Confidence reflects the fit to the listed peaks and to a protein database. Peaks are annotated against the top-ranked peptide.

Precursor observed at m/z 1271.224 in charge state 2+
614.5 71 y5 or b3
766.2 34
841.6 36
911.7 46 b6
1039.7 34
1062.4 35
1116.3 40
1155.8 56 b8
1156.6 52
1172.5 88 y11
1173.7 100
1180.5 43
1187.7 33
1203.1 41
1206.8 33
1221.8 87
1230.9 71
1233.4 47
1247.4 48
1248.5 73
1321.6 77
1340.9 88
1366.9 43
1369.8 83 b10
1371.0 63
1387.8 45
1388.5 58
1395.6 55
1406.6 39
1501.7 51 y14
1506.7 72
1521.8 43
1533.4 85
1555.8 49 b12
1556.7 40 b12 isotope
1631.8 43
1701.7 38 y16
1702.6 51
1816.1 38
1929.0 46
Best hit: (tmtpro)-PLVIIAEDVDGEALSTLVLNR
Assignment confidence: 80%

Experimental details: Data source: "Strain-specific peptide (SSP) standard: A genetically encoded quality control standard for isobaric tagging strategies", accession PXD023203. The biological material was derived from Mus musculus. Mouse liver proteins digested with trypsin, peptides labelled with TMTpro 16-plex, pooled 1:1 across channels, C18 SPE; Orbitrap Eclipse LC-MS with hrMS2, SPS-MS3 or RTS-MS3 acquisition, with or without FAIMS. Proteolytic enzyme: trypsin. Fragmentation by CID; spectra measured on Orbitrap Eclipse. Fragment masses are of low resolution, good to about 0.5 m/z.